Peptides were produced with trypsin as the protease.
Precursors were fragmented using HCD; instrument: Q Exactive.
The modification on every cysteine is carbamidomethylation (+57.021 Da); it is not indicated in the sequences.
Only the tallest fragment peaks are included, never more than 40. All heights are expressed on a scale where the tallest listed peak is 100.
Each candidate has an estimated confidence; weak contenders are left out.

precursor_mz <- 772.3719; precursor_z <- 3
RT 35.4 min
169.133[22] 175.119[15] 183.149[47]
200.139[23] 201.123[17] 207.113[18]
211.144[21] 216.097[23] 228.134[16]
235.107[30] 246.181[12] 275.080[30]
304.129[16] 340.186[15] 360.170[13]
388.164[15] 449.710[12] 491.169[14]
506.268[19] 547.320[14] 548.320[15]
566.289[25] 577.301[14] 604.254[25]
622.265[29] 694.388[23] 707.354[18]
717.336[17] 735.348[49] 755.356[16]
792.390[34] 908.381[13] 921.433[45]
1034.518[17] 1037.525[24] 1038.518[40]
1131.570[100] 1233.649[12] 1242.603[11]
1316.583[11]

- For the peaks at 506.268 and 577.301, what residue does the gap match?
  Gap 71.033: alanine (A), residue mass 71.037.

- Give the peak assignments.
  * 246.181 = y2 +VK
* 506.268 = y4 +EM
* 577.301 = y5 +A
* 792.390 = y7 +SQ
* 921.433 = y8 +E
* 1034.518 = y9 +I
* 1131.570 = y10 +P
* 566.289 = y10++
* 275.080 = b3 +CGG
* 388.164 = b4 +L
* 622.265 = b6 +SF
* 735.348 = b7 +I
* 1242.603 = y11-NH3
* 604.254 = b6-H2O
* 717.336 = b7-H2O
* 360.170 = a4
* 707.354 = a7
* 183.149 = PI-CO internal
* 201.123 = LS internal
* 207.113 = SF-CO internal
* 211.144 = PI internal
* 216.097 = SQ internal
* 228.134 = GGL internal
* 235.107 = SF internal
* 340.186 = PIE internal

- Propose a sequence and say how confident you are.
  1. CGGLSFIYASQPIESQAEMVK 0.99

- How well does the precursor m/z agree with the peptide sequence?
  Theoretical m/z 772.3731; mass error -1.5 ppm.

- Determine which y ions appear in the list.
  y2, y4, y5, y7, y8, y9 and y10.

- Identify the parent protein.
  IMP dehydrogenase (Cthe_0681, A3DD87, Acetivibrio thermocellus), residues 74 to 94.

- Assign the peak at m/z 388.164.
  At m/z 388.164 the ion is b4, which denotes the first 4 residues (CGGL), charge 1+.